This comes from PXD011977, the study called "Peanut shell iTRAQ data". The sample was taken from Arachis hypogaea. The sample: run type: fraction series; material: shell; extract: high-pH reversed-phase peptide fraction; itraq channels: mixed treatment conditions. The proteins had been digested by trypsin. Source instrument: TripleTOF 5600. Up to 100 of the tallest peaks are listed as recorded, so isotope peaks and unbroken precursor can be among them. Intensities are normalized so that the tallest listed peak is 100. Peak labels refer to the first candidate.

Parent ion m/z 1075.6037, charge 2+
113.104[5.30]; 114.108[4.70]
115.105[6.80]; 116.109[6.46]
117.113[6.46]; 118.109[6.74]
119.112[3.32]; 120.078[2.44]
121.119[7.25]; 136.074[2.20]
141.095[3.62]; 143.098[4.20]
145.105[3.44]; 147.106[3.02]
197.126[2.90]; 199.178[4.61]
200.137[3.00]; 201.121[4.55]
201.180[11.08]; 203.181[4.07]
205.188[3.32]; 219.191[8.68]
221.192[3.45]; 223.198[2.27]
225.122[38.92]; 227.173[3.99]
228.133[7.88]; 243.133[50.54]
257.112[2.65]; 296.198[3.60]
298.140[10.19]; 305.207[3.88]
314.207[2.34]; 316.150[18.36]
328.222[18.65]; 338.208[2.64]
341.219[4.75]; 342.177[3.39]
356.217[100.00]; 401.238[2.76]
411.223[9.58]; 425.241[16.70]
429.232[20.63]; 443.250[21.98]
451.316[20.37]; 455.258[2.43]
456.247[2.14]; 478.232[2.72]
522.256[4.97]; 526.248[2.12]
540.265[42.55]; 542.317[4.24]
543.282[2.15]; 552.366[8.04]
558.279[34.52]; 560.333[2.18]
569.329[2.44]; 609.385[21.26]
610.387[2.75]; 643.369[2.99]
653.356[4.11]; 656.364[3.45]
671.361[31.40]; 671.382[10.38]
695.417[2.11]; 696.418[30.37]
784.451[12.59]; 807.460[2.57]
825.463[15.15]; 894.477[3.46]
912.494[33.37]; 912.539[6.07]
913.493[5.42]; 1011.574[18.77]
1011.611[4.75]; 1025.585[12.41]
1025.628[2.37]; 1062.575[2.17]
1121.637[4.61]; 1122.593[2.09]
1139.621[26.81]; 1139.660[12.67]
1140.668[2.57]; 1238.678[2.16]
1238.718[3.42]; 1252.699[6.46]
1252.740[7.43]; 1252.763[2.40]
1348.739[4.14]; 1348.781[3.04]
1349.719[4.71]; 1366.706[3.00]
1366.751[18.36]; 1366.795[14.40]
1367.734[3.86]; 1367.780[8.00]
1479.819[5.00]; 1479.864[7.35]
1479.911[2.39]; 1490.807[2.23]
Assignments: {"113.104": "tag reporter", "114.108": "tag reporter", "115.105": "tag reporter", "116.109": "tag reporter", "117.113": "tag reporter", "118.109": "tag reporter", "119.112": "tag reporter", "121.119": "tag reporter", "199.178": "internal LL-CO", "225.122": "b2-H2O", "227.173": "internal LL", "228.133": "internal IN", "243.133": "b2", "296.198": "internal LLS-H2O", "298.140": "internal LSD-H2O", "314.207": "internal LLS", "316.150": "internal LSD", "328.222": "a3", "338.208": "b3-H2O", "341.219": "internal LIN", "342.177": "internal NLN", "356.217": "b3", "425.241": "b4-H2O", "429.232": "internal LLSD", "443.250": "b4", "451.316": "y1", "455.258": "internal INLN", "456.247": "internal DLIN", "540.265": "b5-H2O", "552.366": "y2", "558.279": "b5", "609.385": "y3", "610.387": "y3 13C", "643.369": "a6", "653.356": "b6-H2O", "671.361": "b6", "696.418": "y4", "784.451": "b7", "807.460": "y5-H2O", "825.463": "y5", "894.477": "y6-H2O", "912.494": "y6", "913.493": "y6 13C", "1011.574": "b9", "1025.585": "y7", "1122.593": "y8-NH3", "1139.621": "y8", "1238.718": "b11", "1252.699": "y9", "1348.739": "y10-H2O", "1349.719": "y10-NH3", "1366.751": "y10", "1479.819": "y11"}
Candidate sequences:
1. [Acetyl]-SLLSDLINLNLSESGTK[iTRAQ8plex] (high, 99%)
Modified residues: acetylation on the N-terminus and an iTRAQ 8-plex tag on K17 | Molecular formula: C86[13C]7H160N23[15N]O33 | Error: +6.7 ppm | Explained intensity: 78% | Cleavages seen: 15 of 16 | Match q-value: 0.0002 | Measured neutral mass: 2149.193 Da | Residues the ladder does not order: S1-L2